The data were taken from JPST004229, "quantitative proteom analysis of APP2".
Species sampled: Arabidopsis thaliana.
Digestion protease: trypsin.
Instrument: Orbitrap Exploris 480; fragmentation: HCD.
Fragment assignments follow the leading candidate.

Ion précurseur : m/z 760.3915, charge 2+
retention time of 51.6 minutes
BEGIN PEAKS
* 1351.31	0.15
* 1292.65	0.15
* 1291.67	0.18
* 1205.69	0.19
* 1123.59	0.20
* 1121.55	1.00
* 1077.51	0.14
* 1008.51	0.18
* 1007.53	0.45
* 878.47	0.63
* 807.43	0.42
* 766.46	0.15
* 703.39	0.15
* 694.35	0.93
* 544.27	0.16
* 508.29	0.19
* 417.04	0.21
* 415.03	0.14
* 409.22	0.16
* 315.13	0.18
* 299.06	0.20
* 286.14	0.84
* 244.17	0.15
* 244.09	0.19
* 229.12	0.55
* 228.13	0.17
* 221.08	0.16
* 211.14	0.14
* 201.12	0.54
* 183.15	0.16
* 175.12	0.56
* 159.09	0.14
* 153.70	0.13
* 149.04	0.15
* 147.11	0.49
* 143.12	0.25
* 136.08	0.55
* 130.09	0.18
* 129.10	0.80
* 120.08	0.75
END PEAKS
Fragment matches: 175.12 -> y1 +R; 409.22 -> y3 +SF; 508.29 -> y4 +V; 694.35 -> y6 +GE; 807.43 -> y7 +L; 878.47 -> y8 +A; 1007.53 -> y9 +E; 1121.55 -> y10 +N; 1291.67 -> y12 +GI; 229.12 -> b2 +DL; 286.14 -> b3 +G; 201.12 -> a2; 228.13 -> int(IN); 244.09 -> int(NE); 315.13 -> int(NEA); 120.08 -> imm. F
Peptide: DLGINEALGEVSFR
Probability: 99%
Lower-ranked matches: nothing close
Mods: none; Formula: C66H106N18O23; Theoretical neutral mass: 1518.7678 Da; Explained intensity: 59%; Protein match: Fe-S cluster assembly factor HCF101, chloroplastic (HCF101, Q6STH5); Species: Arabidopsis thaliana